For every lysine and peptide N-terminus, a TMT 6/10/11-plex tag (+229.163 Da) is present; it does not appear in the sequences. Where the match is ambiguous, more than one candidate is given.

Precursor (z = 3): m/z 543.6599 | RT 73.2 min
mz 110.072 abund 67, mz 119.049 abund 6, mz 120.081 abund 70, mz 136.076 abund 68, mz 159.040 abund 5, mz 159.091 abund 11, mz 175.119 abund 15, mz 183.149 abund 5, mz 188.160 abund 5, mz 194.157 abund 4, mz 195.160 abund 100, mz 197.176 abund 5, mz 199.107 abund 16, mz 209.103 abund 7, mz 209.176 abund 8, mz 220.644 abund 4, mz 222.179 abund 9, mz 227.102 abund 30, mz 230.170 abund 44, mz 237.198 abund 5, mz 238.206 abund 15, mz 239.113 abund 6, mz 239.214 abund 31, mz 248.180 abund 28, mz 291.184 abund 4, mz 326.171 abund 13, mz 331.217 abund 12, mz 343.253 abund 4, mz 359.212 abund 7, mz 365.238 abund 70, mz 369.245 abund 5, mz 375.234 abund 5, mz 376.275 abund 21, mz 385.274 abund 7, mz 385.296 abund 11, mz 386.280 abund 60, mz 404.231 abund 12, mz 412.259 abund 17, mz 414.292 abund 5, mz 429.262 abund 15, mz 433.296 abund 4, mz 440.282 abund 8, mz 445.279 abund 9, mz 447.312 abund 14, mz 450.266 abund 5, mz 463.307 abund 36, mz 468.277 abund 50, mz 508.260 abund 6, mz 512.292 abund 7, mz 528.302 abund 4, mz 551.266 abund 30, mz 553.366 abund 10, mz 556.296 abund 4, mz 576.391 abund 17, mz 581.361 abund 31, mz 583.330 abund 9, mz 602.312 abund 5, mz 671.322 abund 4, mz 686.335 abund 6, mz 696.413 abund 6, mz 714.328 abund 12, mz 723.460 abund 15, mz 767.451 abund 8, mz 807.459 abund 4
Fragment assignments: 110.072 = immonium H, 120.081 = immonium F, 230.170 = intact tag, 291.184 = b3^2+, 326.171 = int PEV, 331.217 = b1, 376.275 = y1, 404.231 = b5^2+, 440.282 = a2, 450.266 = b2-H2O, 463.307 = y2, 468.277 = b2, 553.366 = a3, 576.391 = y3, 581.361 = b3, 723.460 = y4, 807.459 = b5
First choice: THIPEVFLSK, 99%
Precursor error: -7.6 ppm
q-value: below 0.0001
Source protein: Vitamin D-binding protein (GC, F6T0P6)
Position in protein: 368-377
Measured neutral mass: 1627.958 Da
Residues whose order the peaks leave open: P4-E5

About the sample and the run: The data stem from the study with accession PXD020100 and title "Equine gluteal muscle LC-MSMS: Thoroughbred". The biological source of the sample is Equus caballus. Sample details: strain: Thoroughbred; material: gluteus medius muscle; mixed groups: 5 RER-susceptible and 5 control horses in one TMT11 multiplex. The protease used was trypsin. Data were collected on Q Exactive HF.